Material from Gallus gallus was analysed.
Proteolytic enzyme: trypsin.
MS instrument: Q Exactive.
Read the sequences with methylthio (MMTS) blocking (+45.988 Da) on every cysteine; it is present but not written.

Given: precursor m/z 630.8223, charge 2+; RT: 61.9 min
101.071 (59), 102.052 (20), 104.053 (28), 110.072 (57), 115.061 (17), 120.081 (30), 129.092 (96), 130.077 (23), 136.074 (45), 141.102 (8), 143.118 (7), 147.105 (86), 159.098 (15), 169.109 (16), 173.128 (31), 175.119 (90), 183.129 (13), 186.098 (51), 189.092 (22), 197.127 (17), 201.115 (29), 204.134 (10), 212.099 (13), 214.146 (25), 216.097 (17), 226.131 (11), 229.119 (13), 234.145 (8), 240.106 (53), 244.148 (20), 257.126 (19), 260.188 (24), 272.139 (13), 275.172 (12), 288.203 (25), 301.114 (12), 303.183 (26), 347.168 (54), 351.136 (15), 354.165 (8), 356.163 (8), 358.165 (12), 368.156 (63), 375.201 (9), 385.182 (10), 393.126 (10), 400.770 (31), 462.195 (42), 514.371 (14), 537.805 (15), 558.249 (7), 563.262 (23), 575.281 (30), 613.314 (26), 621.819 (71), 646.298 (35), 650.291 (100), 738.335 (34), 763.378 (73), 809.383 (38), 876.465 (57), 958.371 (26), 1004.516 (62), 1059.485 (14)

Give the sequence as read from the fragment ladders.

Taking the precursor at m/z 630.8223 with its charge of 2+, we get a neutral mass of 1259.630 Da.

In the y series, reading runs from the C-terminus and begins at water plus a proton (19.018):
y1 175.119: +156.101 = R
y3 375.201: +200.082 = a gap that fits A + E (order open)
y5 563.262: +188.061 = a gap that fits G + M, or S + T (order open)
y6 650.291: +87.029 = S
y7 763.378: +113.087 = L/I
y8 876.465: +113.087 = L/I
y9 1004.516: +128.051 = Q
The gap from the last y ion to the whole peptide (MH+) is 256.12, which corresponds to a gap consistent with Q + Q

b series, N-terminal end first, starting from the mass of a proton (1.007):
b2 257.126: +256.119 = a gap consistent with Q + Q
b3 385.182: +128.056 = Q

Result: <256.119>QLLS<188.061><200.082>R, incomplete where a mass is shown. Mass does not tell L from I, so L stands for either.

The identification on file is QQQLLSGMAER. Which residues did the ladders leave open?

Gap 256.119 -> QQ (256.117)
Gap 188.061 -> GM (188.062)
Gap 200.082 -> AE (200.080)
The whole peptide comes to 1259.629 Da, against 1259.630 measured.

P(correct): 99%
Fragment assignments: {"101.071": "a1", "104.053": "immonium M", "175.119": "y1", "257.126": "b2", "358.165": "y3-NH3", "368.156": "b3-NH3", "375.201": "y3", "385.182": "b3", "563.262": "y5", "621.819": "parent-H2O^2", "650.291": "y6", "763.378": "y7", "876.465": "y8", "1004.516": "y9"}